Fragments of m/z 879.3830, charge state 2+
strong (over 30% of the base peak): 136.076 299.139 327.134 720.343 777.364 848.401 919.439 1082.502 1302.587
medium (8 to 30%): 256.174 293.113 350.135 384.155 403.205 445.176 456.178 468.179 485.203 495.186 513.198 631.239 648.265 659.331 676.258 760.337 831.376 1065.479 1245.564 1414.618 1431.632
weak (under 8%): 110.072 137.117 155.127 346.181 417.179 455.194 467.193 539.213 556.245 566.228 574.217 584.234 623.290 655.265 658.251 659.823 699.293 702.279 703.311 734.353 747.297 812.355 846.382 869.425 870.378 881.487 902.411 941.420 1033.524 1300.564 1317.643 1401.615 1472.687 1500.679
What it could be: {"YYEGYYAAGPGYGGRN": "confident"}
Modified residues: none; Elemental formula: C81H104N20O25; Calculated mass: 1756.7481 Da; Error: +1.9 ppm; Backbone bonds with an ion: 11 of 15; Protein: Lipoma-preferred partner (LPP, Q93052); Residues the ladder does not order: G11-Y12, G14-N16
Fragment annotation:
- y3 +GRN, 346.181
- y4 +G, 403.205
- y6 +GY, 623.290
- y7 +P, 720.343
- y8 +G, 777.364
- y9 +A, 848.401
- y10 +A, 919.439
- y11 +Y, 1082.502
- y12 +Y, 1245.564
- y13 +G, 1302.587
- y14 +E, 1431.632
- b2 +YY, 327.134
- b3 +E, 456.178
- b4 +G, 513.198
- b5 +Y, 676.258
- y7-NH3, 703.311
- y8-NH3, 760.337
- y9-NH3, 831.376
- y10-NH3, 902.411
- y11-NH3, 1065.479
- b4-H2O, 495.186
- b5-H2O, 658.251
- a2, 299.139
- a4, 485.203
- a5, 648.265
- p-H2O^2, 870.378
- int YE, 293.113
- int YEG, 350.135
- int GYY, 384.155
- int GYYA, 455.194
- imm(Y), 136.076

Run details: The analysed material came from Homo sapiens. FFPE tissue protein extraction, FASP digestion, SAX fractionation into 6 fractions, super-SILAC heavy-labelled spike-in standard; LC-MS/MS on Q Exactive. Conditions of this sample: material: prostate tissue, FFPE radical prostatectomy; extract: whole cell protein extract, FASP digest; method: super-SILAC spike-in, SAX fractionation, Q Exactive. These are HCD spectra.